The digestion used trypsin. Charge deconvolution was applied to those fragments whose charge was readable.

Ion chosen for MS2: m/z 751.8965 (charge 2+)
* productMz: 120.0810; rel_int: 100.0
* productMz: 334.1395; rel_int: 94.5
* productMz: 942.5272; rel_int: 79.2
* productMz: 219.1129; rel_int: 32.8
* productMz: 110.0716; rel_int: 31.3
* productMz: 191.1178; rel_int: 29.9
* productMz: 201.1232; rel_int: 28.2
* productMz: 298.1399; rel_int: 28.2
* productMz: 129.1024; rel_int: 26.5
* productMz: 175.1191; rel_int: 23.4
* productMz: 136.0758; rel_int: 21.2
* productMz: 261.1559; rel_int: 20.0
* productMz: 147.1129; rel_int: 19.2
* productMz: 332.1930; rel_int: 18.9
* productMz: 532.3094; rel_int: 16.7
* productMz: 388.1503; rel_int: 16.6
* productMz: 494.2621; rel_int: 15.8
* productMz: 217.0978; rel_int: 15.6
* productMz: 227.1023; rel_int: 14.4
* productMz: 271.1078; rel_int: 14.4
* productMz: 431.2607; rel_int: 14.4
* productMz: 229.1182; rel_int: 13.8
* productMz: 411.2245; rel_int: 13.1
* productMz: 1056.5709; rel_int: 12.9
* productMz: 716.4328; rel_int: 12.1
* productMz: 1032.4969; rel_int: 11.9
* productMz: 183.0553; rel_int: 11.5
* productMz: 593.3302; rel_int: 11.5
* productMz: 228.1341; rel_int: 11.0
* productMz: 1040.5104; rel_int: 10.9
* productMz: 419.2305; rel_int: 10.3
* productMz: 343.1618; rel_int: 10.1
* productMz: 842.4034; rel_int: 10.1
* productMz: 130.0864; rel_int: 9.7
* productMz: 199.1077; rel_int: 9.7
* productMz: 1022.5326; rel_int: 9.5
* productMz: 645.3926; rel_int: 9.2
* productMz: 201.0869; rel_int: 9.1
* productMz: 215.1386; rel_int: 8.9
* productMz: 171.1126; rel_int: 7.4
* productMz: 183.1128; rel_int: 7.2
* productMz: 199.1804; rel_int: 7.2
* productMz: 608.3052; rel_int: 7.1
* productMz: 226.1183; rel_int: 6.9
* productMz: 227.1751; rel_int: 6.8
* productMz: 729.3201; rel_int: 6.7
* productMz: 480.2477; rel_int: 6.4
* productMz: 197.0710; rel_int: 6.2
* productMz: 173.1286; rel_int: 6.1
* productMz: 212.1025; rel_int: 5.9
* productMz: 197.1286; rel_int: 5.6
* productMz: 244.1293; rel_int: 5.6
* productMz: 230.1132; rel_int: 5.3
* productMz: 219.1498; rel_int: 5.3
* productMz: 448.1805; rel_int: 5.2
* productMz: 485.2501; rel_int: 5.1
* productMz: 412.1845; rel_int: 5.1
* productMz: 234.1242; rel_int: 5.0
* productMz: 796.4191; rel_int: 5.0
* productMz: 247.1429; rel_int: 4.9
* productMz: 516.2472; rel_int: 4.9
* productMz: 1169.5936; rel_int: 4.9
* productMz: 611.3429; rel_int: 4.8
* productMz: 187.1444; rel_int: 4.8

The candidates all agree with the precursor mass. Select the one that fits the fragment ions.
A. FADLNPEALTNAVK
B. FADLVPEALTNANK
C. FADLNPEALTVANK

Chosen: C (FADLNPEALTVANK). The counts of b and y ions that match are 9 for A, 6 for B and 11 for C.

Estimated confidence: 99%
Peak assignments:
147.1129  y1
261.1559  y2
332.1930  y3
431.2607  y4
532.3094  y5
645.3926  y6
716.4328  y7
942.5272  y9
1056.5709  y10
219.1129  b2
334.1395  b3
129.1024  y1-H2O
130.0864  y1-NH3
244.1293  y2-NH3
191.1178  a2
171.1126  VA internal
173.1286  TV-CO internal
183.1128  TV-H2O internal
187.1444  LT-CO internal
197.1286  LT-H2O internal
199.1077  PE-CO internal
201.0869  EA internal
201.1232  TV internal
212.1025  NP internal
215.1386  LT internal
227.1023  PE internal
228.1341  LN internal
229.1182  DL internal
298.1399  PEA internal
343.1618  DLN internal
411.2245  PEAL internal
412.1845  NPEA internal
611.3429  PEALTV internal
120.0810  imm F